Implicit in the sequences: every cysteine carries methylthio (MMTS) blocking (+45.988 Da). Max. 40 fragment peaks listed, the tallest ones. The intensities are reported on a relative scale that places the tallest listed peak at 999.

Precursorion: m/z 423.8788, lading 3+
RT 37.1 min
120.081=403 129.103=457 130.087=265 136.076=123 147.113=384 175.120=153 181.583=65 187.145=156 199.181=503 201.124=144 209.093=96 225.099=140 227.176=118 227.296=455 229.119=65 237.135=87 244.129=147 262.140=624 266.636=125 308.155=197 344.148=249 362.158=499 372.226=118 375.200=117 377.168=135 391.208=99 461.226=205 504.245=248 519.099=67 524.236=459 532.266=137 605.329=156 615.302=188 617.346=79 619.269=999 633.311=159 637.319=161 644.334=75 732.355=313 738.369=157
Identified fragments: y1 at 147.113; y2 at 262.140; y3 at 377.168; y4 at 524.236; y5 at 637.319; y6 at 738.369; b2 at 225.099; b3 at 362.158; b3++ at 181.583; b4 at 461.226; b5 at 532.266; b5++ at 266.636; b6 at 633.311; y1-H2O at 129.103; y1-NH3 at 130.087; y2-H2O at 244.129; b3-H2O at 344.148; b6-H2O at 615.302; b6-H2O++ at 308.155; int HV at 237.135; imm(F) at 120.081
Match: SHHVATLFDDK [0.99]
Molecular formula: C56H84N16O18
Calculated mass: 1268.6149 Da
Mass error: -0.3 ppm
Intensity explained: 56%
Order not fixed by the main ion series: S1-H2

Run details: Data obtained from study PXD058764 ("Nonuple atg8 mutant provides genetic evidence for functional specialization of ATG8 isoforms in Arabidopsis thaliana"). Species sampled: Arabidopsis thaliana. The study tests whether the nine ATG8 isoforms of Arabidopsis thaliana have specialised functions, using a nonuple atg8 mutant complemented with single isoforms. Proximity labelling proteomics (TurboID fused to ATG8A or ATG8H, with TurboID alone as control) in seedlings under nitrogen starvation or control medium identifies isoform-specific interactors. Digestion: trypsin. Instrument and fragmentation method: Orbitrap Exploris 480, HCD.